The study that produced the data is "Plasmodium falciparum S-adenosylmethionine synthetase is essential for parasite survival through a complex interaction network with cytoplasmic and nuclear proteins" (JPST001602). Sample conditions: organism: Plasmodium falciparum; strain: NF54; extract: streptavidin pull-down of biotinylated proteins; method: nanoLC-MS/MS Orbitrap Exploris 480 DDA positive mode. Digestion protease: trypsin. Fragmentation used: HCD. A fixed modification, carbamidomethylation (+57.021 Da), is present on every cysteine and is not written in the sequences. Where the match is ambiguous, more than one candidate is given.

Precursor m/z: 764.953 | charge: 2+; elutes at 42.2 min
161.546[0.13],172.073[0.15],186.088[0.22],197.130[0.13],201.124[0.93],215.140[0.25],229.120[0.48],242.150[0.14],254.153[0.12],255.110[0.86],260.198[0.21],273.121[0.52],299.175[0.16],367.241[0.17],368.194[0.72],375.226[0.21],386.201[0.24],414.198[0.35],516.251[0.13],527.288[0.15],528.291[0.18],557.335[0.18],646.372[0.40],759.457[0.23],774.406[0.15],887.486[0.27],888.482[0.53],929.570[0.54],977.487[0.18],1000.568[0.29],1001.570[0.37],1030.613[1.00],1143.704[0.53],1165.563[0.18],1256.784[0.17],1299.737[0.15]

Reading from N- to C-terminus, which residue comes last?
K = lysine.

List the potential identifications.
NGTLITGIITAVDIK
Probability correct: 0.99
Next best: none in contention

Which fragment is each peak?
260.20 -> y2 +IK | 375.23 -> y3 +D | 646.37 -> y6 +TAV | 759.46 -> y7 +I | 929.57 -> y9 +GI | 1030.61 -> y10 +T | 1143.70 -> y11 +I | 1256.78 -> y12 +L | 172.07 -> b2 +NG | 273.12 -> b3 +T | 386.20 -> b4 +L | 255.11 -> b3-H2O | 368.19 -> b4-H2O | 197.13 -> internal TL-H2O | 215.14 -> internal TL
Apparently also in the isolation window: DIANLILQLQEEK [z=2] - 229.12 -> b2 | 414.20 -> b4 | 774.41 -> y6 | 887.49 -> y7 | 1000.57 -> y8